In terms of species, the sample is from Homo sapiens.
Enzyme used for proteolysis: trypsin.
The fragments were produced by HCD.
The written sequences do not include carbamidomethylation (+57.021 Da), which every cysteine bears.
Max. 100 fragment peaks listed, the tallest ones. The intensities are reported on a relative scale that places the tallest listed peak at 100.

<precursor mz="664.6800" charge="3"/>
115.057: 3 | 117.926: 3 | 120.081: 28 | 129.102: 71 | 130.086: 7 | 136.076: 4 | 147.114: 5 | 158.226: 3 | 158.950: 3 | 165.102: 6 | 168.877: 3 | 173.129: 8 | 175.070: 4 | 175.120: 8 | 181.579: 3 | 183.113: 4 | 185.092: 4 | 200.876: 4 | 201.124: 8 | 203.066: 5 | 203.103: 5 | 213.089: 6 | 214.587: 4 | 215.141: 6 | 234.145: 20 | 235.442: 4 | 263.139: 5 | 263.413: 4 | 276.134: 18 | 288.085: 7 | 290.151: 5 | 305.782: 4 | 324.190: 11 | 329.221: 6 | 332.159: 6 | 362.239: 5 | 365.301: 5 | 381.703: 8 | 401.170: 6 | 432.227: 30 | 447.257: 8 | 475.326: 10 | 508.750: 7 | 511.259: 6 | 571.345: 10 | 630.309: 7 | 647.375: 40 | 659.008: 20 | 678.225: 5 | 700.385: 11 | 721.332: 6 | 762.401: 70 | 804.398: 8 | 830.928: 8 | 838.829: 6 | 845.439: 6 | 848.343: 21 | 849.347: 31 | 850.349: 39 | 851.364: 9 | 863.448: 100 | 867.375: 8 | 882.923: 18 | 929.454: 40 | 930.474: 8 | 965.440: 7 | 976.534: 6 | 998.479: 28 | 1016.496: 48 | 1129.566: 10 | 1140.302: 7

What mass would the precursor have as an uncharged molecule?
Take the m/z, subtract 1.00728, multiply what remains by 3, and you get 1991.018 Da.

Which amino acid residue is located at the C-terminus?
Lysine (K).

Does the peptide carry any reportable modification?
Yes, list deamidation on N12.

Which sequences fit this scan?
- KVTELENDSLTN[+0.9840]GDLKSK, 99%

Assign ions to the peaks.
863.448 y8; 129.102 y1-H2O; 762.401 y7; 1016.496 b9; 647.375 y6; 929.454 b8; 432.227 y8²⁺; 998.479 b9-H2O; 659.008 parent-NH3³⁺; 234.145 y2; 882.923 y16²⁺; 324.190 y6²⁺; 700.385 b6; 571.345 b5; 475.326 y4; 1129.566 b10; 173.129 internal VT-CO; 201.124 internal VT; 381.703 y7²⁺; 288.085 internal N[+0.9840]GD; 130.086 y1-NH3; 508.750 b9²⁺; 976.534 y9; 845.439 y8-H2O; 329.221 b3; 215.141 internal LT; 362.239 y3; 147.114 y1; 203.066 internal DS; 175.070 internal DS-CO; 183.113 internal VT-H2O

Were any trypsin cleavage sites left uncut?
Number missed: 2, directly after K1 and K16.

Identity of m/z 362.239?
It is y3 at m/z 362.239: the last 3 residues (KSK), charge 1+.